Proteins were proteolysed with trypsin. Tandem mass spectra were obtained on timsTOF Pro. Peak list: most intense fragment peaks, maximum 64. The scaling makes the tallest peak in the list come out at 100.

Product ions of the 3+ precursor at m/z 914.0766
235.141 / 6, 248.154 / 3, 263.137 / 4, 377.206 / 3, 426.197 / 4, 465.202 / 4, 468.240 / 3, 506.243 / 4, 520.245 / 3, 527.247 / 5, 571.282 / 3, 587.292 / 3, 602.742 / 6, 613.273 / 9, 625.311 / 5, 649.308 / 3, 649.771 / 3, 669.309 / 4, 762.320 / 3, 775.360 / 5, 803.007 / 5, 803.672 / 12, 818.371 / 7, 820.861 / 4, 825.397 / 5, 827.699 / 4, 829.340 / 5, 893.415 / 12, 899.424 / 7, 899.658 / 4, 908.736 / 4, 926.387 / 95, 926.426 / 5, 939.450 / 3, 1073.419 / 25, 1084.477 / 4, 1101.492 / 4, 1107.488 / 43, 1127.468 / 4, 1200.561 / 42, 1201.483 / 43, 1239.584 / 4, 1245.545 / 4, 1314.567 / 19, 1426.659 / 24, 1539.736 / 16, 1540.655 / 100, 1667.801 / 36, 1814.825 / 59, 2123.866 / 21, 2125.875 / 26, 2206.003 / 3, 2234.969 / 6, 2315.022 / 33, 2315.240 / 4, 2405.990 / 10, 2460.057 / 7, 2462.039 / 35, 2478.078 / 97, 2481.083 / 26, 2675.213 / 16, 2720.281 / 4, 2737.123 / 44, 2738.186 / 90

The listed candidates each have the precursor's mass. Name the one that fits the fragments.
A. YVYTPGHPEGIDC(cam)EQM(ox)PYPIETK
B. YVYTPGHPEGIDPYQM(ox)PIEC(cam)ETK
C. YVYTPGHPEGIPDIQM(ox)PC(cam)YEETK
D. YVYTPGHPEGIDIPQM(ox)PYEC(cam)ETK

Option C. b and y ions with a match: 9 for A, 11 for B, 21 for C and 17 for D.

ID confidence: secure, 99%
Fragment ions:
y3 377.206
y4 506.243
y5 669.309
y6 829.340
y7 926.387
y8 1073.419
y9 1201.483
y10 1314.567
y19(2+) 1107.488
y20 2315.022
y21 2478.078
b2 263.137
b3 426.197
b4 527.247
b7 818.371
b10 1101.492
b13 1426.659
b14 1539.736
b15 1667.801
b16 1814.825
b19 2234.969
y21-H2O 2460.057
b15-H2O(2+) 825.397
a2 235.141